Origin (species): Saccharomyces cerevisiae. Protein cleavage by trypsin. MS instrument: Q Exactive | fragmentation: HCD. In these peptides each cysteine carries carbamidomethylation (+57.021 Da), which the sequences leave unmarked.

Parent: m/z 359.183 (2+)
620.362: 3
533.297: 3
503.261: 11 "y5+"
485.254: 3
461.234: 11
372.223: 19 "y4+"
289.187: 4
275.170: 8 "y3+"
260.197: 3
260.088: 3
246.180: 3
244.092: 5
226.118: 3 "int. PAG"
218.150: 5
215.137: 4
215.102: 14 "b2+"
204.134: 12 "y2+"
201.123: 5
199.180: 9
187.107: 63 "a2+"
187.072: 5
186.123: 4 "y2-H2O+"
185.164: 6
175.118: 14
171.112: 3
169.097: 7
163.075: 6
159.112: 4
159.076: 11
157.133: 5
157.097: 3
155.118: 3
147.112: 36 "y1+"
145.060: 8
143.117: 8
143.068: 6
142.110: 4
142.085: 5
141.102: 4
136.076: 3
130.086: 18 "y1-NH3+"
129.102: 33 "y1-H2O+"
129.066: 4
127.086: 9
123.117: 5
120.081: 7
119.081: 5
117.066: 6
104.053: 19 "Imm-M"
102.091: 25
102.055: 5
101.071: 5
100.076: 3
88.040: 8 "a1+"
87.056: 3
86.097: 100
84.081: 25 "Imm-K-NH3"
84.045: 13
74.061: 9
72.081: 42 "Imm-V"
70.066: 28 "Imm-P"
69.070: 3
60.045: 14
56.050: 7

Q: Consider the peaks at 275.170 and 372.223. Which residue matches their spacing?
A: Delta = 97.053; match: proline (P) (residue mass 97.053).

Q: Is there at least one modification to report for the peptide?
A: No, nothing to report.

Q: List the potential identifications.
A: DVMPAGK - secure, 98%

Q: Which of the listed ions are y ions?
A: y1, y2, y3, y4 and y5.

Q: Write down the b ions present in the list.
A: b2.